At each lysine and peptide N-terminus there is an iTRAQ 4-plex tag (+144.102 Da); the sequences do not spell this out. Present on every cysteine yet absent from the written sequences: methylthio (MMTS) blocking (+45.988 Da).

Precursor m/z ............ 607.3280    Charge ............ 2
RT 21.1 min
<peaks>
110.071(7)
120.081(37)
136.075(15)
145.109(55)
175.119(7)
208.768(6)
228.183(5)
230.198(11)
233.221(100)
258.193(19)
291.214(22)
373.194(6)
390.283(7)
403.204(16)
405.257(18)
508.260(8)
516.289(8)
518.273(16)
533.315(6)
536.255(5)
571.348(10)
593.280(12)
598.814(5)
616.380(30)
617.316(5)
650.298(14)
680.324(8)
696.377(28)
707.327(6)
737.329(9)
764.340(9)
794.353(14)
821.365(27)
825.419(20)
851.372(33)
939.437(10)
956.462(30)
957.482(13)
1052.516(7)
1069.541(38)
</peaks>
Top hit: LMEYQNK (99%)
Mods: only the fixed ones | Elemental formula: C48[13C]6H88N12[15N]2O15S | Calculated mass: 1212.6416 Da | Error: -0.1 ppm | Intensity explained: 37% | Bonds covered: 6 of 6
Fragment ions: {"immonium Y": 136.075, "tag ion": 145.109, "a1": 230.198, "b1": 258.193, "y1": 291.214, "y2": 405.257, "y3-NH3": 516.289, "b3": 518.273, "y3": 533.315, "precursor-NH3++": 598.814, "y4": 696.377, "y5": 825.419, "y6-NH3": 939.437, "y6": 956.462}
Looks chimeric with: GGGGYGGGGGFGGGGGYGGGGR [z=3] - y1 175.119, b4 373.194, y5 403.204, b5 536.255, b6 593.280, b7 650.298, y9 737.329, b9 764.340, y10 794.353, b10 821.365, y11 851.372

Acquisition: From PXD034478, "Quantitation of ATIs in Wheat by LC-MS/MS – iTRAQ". Species in the dataset: Triticum aestivum and Triticum turgidum subsp. durum. Sample details: material: wholemeal flour (grain); extract: total extractable protein (50% 1-propanol, Tris-HCl, DTT), tryptic peptides; itraq mix: control cultivar (114, 116) and ATI-silenced line (115, 117). Digestion enzyme: trypsin. Acquired on Q Exactive HF.